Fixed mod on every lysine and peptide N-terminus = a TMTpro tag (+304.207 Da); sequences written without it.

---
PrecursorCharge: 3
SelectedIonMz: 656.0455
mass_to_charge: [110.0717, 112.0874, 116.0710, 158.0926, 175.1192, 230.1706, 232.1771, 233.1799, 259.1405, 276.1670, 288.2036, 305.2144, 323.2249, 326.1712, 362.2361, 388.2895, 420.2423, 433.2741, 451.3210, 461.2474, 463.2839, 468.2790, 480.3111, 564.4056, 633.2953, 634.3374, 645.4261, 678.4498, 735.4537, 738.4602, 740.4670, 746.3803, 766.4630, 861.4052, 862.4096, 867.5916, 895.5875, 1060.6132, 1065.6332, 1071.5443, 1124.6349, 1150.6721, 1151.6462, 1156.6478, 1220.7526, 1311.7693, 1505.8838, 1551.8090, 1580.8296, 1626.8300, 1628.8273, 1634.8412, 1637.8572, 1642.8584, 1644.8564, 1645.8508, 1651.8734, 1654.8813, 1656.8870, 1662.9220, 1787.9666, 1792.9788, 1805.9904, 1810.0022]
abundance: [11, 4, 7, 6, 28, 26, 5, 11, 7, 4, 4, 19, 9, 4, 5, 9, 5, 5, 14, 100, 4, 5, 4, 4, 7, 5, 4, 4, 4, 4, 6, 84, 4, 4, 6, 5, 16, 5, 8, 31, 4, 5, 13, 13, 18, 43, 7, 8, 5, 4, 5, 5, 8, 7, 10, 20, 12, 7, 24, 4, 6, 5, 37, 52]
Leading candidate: GTKPIDLGN[+0.9840]GQTR - 99%
Mods: deamidation on N9; Bonds covered: 9 of 12; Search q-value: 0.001; Protein match: Fumarylacetoacetase (FAH, P16930); Species: Homo sapiens; Precursor neutral mass: 1965.115 Da; Order not fixed by the main ion series: P4-I5, G8-N9, G10-Q11
Assignments: 112.0874 (immonium R-NH3), 158.0926 (y1-NH3), 175.1192 (y1), 259.1405 (y2-NH3), 276.1670 (y2), 305.2144 (whole tag), 326.1712 (internal PID), 362.2361 (b1), 461.2474 (y4), 463.2839 (b2), 633.2953 (y6), 746.3803 (y7), 861.4052 (y8), 867.5916 (a3), 895.5875 (b3), 1071.5443 (y10), 1220.7526 (b6), 1505.8838 (b9)

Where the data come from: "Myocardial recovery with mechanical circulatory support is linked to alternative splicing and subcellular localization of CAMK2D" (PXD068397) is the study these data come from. Sample species: Homo sapiens. enzyme=trypsin. Analysis was carried out on Q Exactive HF-X. Fragment peaks have been charge-reduced to 1+ wherever their charge could be determined.